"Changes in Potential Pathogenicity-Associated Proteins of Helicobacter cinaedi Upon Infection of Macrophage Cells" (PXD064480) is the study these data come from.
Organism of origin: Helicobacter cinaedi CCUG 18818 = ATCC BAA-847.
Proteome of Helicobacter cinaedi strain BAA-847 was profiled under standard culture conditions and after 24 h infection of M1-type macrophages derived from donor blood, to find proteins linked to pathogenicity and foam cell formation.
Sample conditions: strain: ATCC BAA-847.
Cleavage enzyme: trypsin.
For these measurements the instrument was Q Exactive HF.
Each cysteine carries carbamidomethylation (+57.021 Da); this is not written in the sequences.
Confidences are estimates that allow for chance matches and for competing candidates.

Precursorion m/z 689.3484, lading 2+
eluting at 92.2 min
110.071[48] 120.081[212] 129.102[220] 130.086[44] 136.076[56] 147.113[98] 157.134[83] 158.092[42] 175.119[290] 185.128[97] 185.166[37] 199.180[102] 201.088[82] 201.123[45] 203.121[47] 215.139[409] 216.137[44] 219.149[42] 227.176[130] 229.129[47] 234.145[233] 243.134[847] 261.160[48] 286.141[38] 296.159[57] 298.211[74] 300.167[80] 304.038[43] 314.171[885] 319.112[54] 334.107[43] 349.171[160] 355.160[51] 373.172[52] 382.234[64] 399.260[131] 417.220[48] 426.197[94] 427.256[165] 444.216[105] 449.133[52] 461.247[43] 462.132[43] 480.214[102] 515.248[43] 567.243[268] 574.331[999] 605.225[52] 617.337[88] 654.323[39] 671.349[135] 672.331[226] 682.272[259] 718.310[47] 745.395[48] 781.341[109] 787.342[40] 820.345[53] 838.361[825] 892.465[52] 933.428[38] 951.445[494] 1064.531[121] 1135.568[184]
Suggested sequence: LEALLGVDSMDSK, probability 99%
Modified residues: none | Molecular formula: C58H100N14O22S | Calculated mass: 1376.6857 Da | Precursor error: -2.5 ppm | Matched intensity: 65% | From protein: D-lactate dehydrogenase (cytochrome) (HCBAA847_2221, A0AAI8MQB9) | Residues: 579-591 | Species: Helicobacter cinaedi | Precursor neutral mass: 1376.682 Da
Annotated peaks: 147.113 (y(1)), 234.145 (y(2)), 349.171 (y(3)), 480.214 (y(4)), 567.243 (y(5)), 682.272 (y(6)), 781.341 (y(7)), 838.361 (y(8)), 951.445 (y(9)), 1064.531 (y(10)), 1135.568 (y(11)), 243.134 (b(2)), 314.171 (b(3)), 427.256 (b(4)), 129.102 (y(1)-H2O), 130.086 (y(1)-NH3), 216.137 (y(2)-H2O), 820.345 (y(8)-H2O), 933.428 (y(9)-H2O), 296.159 (b(3)-H2O), 215.139 (a(2)), 399.260 (a(4)), 157.134 (internal-AL-CO), 185.128 (internal-AL), 199.180 (internal-LL-CO), 201.088 (internal-EA), 227.176 (internal-LL), 298.211 (internal-ALL), 334.107 (internal-DSM), 449.133 (internal-DSMD)